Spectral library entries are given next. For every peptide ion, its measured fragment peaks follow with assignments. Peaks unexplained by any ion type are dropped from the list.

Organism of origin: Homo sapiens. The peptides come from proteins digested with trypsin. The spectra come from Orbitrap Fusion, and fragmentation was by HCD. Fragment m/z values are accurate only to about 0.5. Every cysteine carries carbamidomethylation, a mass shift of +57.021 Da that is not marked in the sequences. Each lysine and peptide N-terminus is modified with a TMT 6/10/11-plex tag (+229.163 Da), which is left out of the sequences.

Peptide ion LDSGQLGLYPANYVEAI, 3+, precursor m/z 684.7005
<pre>
    mass:203.15; int:19; assignment:y2
    mass:422.42; int:7; assignment:b6++
    mass:450.90; int:17; assignment:b7++
    mass:458.38; int:13; assignment:b2
    mass:517.32; int:11; assignment:a3
    mass:545.37; int:23; assignment:b3
    mass:602.38; int:17; assignment:b4
    mass:702.48; int:16; assignment:a5
    mass:730.46; int:80; assignment:b5
    mass:731.46; int:22; assignment:b5 iso1
    mass:745.31; int:7; assignment:y14-H2O++
    mass:811.69; int:8; assignment:b13++
    mass:843.56; int:18; assignment:b6
    mass:900.59; int:100; assignment:b7
    mass:901.61; int:34; assignment:b7 iso1
    mass:916.55; int:8; assignment:b15-H2O++
    mass:1013.70; int:58; assignment:b8
    mass:1014.67; int:23; assignment:b8 iso1
    mass:1148.72; int:7; assignment:a9
    mass:1176.75; int:52; assignment:b9
    mass:1177.75; int:23; assignment:b9 iso1
</pre>
Estimated confidence: 99%

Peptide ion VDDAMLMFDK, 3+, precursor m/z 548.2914
<pre>
    mass:329.24; int:6; assignment:b1
    mass:358.32; int:5; assignment:y1-H2O
    mass:376.35; int:67; assignment:y1
    mass:377.29; int:13; assignment:y1 iso1
    mass:444.37; int:7; assignment:b2
    mass:491.34; int:57; assignment:y2
    mass:492.33; int:8; assignment:y2 iso1
    mass:559.37; int:32; assignment:b3
    mass:560.39; int:13; assignment:b3 iso1
    mass:630.41; int:66; assignment:b4
    mass:631.40; int:15; assignment:b4 iso1
    mass:638.42; int:67; assignment:y3
    mass:639.42; int:20; assignment:y3 iso1
    mass:733.47; int:18; assignment:a5
    mass:761.44; int:100; assignment:b5
    mass:762.45; int:28; assignment:b5 iso1
    mass:769.45; int:30; assignment:y4
    mass:770.49; int:8; assignment:y4 iso1
    mass:846.51; int:9; assignment:a6
    mass:874.55; int:43; assignment:b6
    mass:875.50; int:17; assignment:b6 iso1
    mass:1005.61; int:8; assignment:b7
</pre>
Estimated confidence: 99%

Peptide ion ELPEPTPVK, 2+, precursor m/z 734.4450
<pre>
    mass:331.22; int:23; assignment:a1
    mass:359.28; int:100; assignment:b1
    mass:376.30; int:55; assignment:y1
    mass:377.18; int:11; assignment:y1 iso1
    mass:444.37; int:29; assignment:a2
    mass:458.24; int:8; assignment:y2-NH3
    mass:472.38; int:83; assignment:b2
    mass:473.31; int:11; assignment:b2 iso1
    mass:572.48; int:81; assignment:y3
    mass:573.47; int:8; assignment:y3 iso1
    mass:670.45; int:18; assignment:a4
    mass:673.53; int:12; assignment:y4
    mass:698.46; int:44; assignment:b4
    mass:725.49; int:15; assignment:precursor-H2O++
    mass:770.54; int:70; assignment:y5
    mass:896.60; int:20; assignment:b6
    mass:996.69; int:81; assignment:y7
    mass:997.66; int:8; assignment:y7 iso1
    mass:1092.74; int:8; assignment:b8 or y8-NH3
    mass:1109.73; int:14; assignment:y8
</pre>
Estimated confidence: 99%